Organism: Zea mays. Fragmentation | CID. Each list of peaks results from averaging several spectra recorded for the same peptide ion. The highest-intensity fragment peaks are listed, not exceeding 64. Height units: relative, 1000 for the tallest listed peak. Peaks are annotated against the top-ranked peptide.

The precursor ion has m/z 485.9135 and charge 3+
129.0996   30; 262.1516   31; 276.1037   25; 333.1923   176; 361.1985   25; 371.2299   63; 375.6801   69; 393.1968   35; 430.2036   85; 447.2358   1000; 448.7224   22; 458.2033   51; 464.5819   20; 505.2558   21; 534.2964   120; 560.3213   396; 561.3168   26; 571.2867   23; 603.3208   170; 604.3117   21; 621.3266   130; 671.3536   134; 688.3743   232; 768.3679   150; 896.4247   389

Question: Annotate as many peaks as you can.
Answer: 262.1516 is y2 +SR, 333.1923 is y3 +A, 447.2358 is y4 +N, 560.3213 is y5 +L, 688.3743 is y6 +Q, 371.2299 is b3 +KIE, 534.2964 is b4 +Y, 621.3266 is b5 +S, 768.3679 is b6 +M[Oxidation], 896.4247 is b7 +Q, 448.7224 is b7(2+), 505.2558 is b8(2+) +L, 430.2036 is y4-17, 671.3536 is y6-17, 603.3208 is b5-18, 604.3117 is b5-17, 375.6801 is b6-18(2+), 464.5819 is parent-64(3+), 276.1037 is int M[Oxidation]Q, 561.3168 is y5 isotope

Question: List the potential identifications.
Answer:
- KIEYSM[Oxidation]QLNASR - 99%

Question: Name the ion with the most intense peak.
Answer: The peak at m/z 447.2358 is y4: the last 4 residues (NASR), charge 1+.

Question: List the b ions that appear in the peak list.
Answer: b3, b4, b5, b6, b7 and b8.